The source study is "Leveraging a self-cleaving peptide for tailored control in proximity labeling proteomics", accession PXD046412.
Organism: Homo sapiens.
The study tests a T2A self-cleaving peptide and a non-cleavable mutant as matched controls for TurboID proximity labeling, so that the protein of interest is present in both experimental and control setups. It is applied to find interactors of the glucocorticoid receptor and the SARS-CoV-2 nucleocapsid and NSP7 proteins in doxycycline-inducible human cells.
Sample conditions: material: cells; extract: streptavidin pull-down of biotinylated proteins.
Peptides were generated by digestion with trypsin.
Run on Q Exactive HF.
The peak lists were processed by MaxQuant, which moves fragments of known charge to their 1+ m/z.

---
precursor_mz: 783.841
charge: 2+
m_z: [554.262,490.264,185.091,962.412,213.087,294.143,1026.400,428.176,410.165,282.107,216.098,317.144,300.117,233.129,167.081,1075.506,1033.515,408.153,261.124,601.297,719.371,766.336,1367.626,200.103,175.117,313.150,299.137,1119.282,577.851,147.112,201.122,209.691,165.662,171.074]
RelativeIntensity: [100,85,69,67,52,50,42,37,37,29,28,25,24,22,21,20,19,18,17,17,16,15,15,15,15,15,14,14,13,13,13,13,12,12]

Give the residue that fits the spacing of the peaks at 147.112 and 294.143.
The separation is 147.031, consistent with methionine (M) with oxidation at residue mass 147.035.

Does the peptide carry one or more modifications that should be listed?
Yes. Present: oxidation on M12.

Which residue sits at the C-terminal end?
That is lysine (K).

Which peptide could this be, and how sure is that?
{"DPSQIDNNEPYM[Oxidation]K": "secure"}

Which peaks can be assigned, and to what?
  147.112 y1
  185.091 a2
  213.087 b2
  216.098 internal-SQ
  233.129 internal-PY-CO
  261.124 internal-PY
  282.107 b3-H2O
  294.143 y2
  300.117 b3
  313.150 internal-PSQ
  410.165 b4-H2O
  428.176 b4
  490.264 y4-CH4SO
  554.262 y4
  962.412 y8-CH4SO
  1026.400 y8
  1075.506 y9-CH4SO

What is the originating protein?
Eukaryotic translation initiation factor 3 subunit I (EIF3I, Q13347), residues 129 to 141.